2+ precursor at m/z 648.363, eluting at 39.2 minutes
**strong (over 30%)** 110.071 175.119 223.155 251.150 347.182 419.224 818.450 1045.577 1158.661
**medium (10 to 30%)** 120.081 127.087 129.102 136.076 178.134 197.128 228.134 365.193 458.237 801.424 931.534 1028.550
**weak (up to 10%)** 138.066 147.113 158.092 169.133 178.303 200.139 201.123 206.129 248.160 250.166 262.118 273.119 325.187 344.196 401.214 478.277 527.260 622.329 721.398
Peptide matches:
  HLNLPVFNSVR, probability 0.99
Modified residues: none; Chemical formula: C59H94N18O15; Bond coverage: 7 of 10; Source protein: CoA-binding domain-containing protein (O3P69_001919, A0AAW0V0A2); Protein positions: 75-85; Species: Scylla paramamosain
Assignments: 110.071: H immonium, 120.081: F immonium, 158.092: y1-NH3, 169.133: int(PV-CO), 175.119: y1, 197.128: int(PV), 200.139: int(LN-CO), 223.155: a2, 228.134: int(LN), 251.150: b2, 262.118: int(FN), 325.187: int(NLP), 344.196: y3-NH3, 347.182: b3-H2O, 365.193: b3, 401.214: y7-NH3(2+), 458.237: y4-NH3, 478.277: b4, 622.329: y5, 721.398: y6, 801.424: y7-NH3, 818.450: y7, 931.534: y8, 1028.550: y9-NH3, 1045.577: y9, 1158.661: y10

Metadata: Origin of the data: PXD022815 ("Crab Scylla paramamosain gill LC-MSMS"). Sample species: Scylla paramamosain. Enzymatic digestion was performed using trypsin. Fragmentation was carried out by HCD, with Orbitrap Fusion Lumos as the instrument.